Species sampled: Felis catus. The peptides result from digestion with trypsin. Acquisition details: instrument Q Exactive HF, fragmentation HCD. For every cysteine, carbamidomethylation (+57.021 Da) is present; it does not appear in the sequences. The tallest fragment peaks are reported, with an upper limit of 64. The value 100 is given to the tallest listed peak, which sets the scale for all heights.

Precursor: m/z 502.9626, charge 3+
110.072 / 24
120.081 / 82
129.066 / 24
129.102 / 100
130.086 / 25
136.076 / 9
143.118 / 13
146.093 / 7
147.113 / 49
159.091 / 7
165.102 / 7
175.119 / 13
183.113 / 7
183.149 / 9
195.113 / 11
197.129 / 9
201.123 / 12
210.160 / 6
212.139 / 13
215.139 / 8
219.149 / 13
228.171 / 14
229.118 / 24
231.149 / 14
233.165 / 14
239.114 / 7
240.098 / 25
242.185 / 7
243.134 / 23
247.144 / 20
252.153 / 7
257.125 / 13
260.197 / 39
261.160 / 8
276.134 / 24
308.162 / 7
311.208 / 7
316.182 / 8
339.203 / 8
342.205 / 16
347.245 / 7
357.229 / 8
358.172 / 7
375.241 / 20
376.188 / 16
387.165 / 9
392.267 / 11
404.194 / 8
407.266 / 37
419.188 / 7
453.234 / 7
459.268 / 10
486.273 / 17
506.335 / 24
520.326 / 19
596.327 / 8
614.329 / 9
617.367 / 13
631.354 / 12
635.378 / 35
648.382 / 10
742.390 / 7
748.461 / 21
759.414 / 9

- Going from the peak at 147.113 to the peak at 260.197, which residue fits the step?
  A difference of 113.084 is observed; it matches leucine or isoleucine (L/I), residue mass 113.084.

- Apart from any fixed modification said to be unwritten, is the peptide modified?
  None.

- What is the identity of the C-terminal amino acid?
  That is lysine (K).

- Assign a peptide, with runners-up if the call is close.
  KVFQQQLEVFLK
Match probability: 0.99
Could also be: none

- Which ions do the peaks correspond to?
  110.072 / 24 [none]
120.081 / 82 [Imm-F]
129.066 / 24 [none]
129.102 / 100 [y1-H2O]
130.086 / 25 [y1-NH3]
136.076 / 9 [none]
143.118 / 13 [none]
146.093 / 7 [none]
147.113 / 49 [y1]
159.091 / 7 [none]
165.102 / 7 [none]
175.119 / 13 [none]
183.113 / 7 [none]
183.149 / 9 [none]
195.113 / 11 [none]
197.129 / 9 [none]
201.123 / 12 [internal-EV-CO]
210.160 / 6 [b2-H2O]
212.139 / 13 [none]
215.139 / 8 [internal-LE-CO]
219.149 / 13 [internal-VF-CO]
228.171 / 14 [b2]
229.118 / 24 [internal-EV]
231.149 / 14 [none]
233.165 / 14 [internal-FL-CO]
239.114 / 7 [none]
240.098 / 25 [none]
242.185 / 7 [y2-H2O]
243.134 / 23 [internal-LE]
247.144 / 20 [internal-VF]
252.153 / 7 [b4++]
257.125 / 13 [internal-QQ]
260.197 / 39 [y2]
261.160 / 8 [internal-FL]
276.134 / 24 [internal-FQ]
308.162 / 7 [none]
311.208 / 7 [none]
316.182 / 8 [b5++]
339.203 / 8 [none]
342.205 / 16 [internal-LEV]
347.245 / 7 [a3]
357.229 / 8 [b3-H2O]
358.172 / 7 [none]
375.241 / 20 [b3]
376.188 / 16 [internal-EVF]
387.165 / 9 [none]
392.267 / 11 [none]
404.194 / 8 [internal-FQQ]
407.266 / 37 [y3]
419.188 / 7 [none]
453.234 / 7 [none]
459.268 / 10 [none]
486.273 / 17 [b4-NH3]
506.335 / 24 [y4]
520.326 / 19 [none]
596.327 / 8 [none]
614.329 / 9 [b5-NH3]
617.367 / 13 [y5-H2O]
631.354 / 12 [b5]
635.378 / 35 [y5]
648.382 / 10 [none]
742.390 / 7 [b6-NH3]
748.461 / 21 [y6]
759.414 / 9 [b6]